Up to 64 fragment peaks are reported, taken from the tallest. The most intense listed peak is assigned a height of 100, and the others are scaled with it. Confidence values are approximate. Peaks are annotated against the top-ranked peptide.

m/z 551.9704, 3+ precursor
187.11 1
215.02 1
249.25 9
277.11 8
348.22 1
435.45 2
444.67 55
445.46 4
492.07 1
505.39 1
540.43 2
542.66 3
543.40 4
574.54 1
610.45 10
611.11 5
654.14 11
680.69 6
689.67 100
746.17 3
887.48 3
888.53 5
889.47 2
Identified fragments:
* 610.45 = y12^2
* 654.14 = y13^2
* 689.67 = y14^2
* 277.11 = b2
* 348.22 = b3
* 435.45 = b4
* 249.25 = a2
Plausible peptides:
1) YLASPLASLHPTAQGK [fairly confident]
PTMs: none
Formula: C75H120N20O22
Theoretical neutral mass: 1652.8886 Da
Matched intensity: 59%
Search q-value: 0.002

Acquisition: The study's record names Bathymodiolus thermophilus and Bathymodiolus azoricus. Conditions of this sample: material: gill tissue. enzyme=trypsin. Fragment tolerance: 0.5 m/z.